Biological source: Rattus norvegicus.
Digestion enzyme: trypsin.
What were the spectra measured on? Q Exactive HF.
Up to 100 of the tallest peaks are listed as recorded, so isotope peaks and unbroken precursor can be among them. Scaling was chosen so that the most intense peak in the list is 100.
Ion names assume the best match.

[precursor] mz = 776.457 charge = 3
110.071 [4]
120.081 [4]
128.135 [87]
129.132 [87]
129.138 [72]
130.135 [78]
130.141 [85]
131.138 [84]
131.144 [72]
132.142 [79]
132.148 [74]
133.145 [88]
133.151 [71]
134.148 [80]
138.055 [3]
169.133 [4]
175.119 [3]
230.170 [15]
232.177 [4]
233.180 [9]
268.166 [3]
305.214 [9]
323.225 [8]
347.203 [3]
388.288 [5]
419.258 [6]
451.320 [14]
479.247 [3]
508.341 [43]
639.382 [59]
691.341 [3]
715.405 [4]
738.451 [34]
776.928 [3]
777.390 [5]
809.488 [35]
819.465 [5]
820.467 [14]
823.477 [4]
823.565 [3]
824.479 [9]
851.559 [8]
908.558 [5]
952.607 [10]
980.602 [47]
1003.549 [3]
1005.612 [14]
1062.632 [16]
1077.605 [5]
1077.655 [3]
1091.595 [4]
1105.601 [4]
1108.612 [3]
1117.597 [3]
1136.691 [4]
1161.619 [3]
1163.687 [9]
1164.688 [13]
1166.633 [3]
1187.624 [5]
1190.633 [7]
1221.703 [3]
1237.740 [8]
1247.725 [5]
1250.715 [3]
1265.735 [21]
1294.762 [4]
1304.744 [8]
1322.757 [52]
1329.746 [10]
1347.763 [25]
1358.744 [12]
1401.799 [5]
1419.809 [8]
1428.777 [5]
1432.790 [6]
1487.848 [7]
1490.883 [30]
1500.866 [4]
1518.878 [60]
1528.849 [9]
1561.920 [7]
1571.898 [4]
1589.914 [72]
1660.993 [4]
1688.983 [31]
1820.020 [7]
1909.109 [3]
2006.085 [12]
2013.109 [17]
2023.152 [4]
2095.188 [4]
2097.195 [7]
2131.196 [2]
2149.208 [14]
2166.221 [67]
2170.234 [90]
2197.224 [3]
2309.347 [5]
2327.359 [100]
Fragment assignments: reporter 128.14 | reporter 129.13 | reporter 129.14 | reporter 130.14 | reporter 130.14 | reporter 131.14 | reporter 131.14 | reporter 132.14 | reporter 132.15 | reporter 133.15 | reporter 133.15 | reporter 134.15 | internal PVA 268.17 | intact tag 305.21 | b1 419.26 | y1 451.32 | y2 508.34 | y3 639.38 | y4 738.45 | y5 809.49 | a2 823.57 | b2 851.56 | y6 908.56 | a3 952.61 | b3 980.60 | y7 1005.61 | y8 1062.63 | b4 1077.66 | a5 1136.69 | y9 1163.69 | b5 1164.69 | a6 1237.74 | b6-18 1247.73 | y10 1250.72 | b6 1265.74 | a7 1294.76 | b7-18 1304.74 | b7 1322.76 | y11-18 1329.75 | y11 1347.76 | b8-18 1401.80 | b8 1419.81 | a9 1490.88 | b9-18 1500.87 | b9 1518.88 | a10 1561.92 | b10-18 1571.90 | b10 1589.91 | a11 1660.99 | b11 1688.98 | b12 1820.02 | y13 1909.11 | precursor 2327.36
ID: [+304.2071]-NK[+304.2071]EPSTGPVAVMGK[+304.2071]
Estimated confidence: very high
Alternatives: none
PTMs: a TMTpro tag on the N-terminus, a TMTpro tag on K2 and a TMTpro tag on K14; Elemental formula: C84[13C]21H178N20[15N]6O29S; Monoisotopic mass: 2326.3500 Da; Share of listed intensity explained: 81%; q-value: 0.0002; Source protein: DnaJ heat shock protein family (Hsp40) member B5 (Dnajb5, A0A0G2K9H9)